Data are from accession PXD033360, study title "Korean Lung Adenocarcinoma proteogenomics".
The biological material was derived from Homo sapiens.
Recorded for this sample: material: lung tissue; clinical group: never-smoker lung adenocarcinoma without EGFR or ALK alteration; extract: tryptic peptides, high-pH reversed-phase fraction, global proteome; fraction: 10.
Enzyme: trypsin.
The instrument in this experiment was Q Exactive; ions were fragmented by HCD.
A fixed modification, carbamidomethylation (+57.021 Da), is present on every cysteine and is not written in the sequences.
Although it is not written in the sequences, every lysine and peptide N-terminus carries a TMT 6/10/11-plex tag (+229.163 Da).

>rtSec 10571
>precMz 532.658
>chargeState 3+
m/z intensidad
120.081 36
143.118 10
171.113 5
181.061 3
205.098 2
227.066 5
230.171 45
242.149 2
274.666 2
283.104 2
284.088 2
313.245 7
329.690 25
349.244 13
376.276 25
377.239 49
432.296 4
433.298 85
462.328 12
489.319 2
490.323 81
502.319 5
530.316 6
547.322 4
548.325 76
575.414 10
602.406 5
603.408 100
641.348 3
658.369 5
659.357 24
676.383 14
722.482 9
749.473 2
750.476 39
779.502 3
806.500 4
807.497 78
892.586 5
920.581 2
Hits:
1. FLLFGIQDGK | very strong, 99%
Modified residues: only the fixed ones
Share of listed intensity explained: 94%
Backbone bonds with an ion: 9 of 9
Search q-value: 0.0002
Organism: Homo sapiens
Measured neutral mass: 1594.952 Da
Order not fixed by the main ion series: none
What each peak is:
  120.081 imm. F
  143.118 GI-28 internal
  171.113 GI internal
  205.098 FG internal
  230.171 cleaved tag
  242.149 IQ internal
  274.666 y3^2
  329.690 y4-18^2
  349.244 a1
  376.276 y1
  377.239 b1
  433.298 y2
  462.328 a2
  490.323 b2
  530.316 y3-18
  548.325 y3
  575.414 a3
  603.408 b3
  658.369 y4-18
  659.357 y4-17
  676.383 y4
  722.482 a4
  750.476 b4
  779.502 a5
  807.497 b5
  892.586 a6
  920.581 b6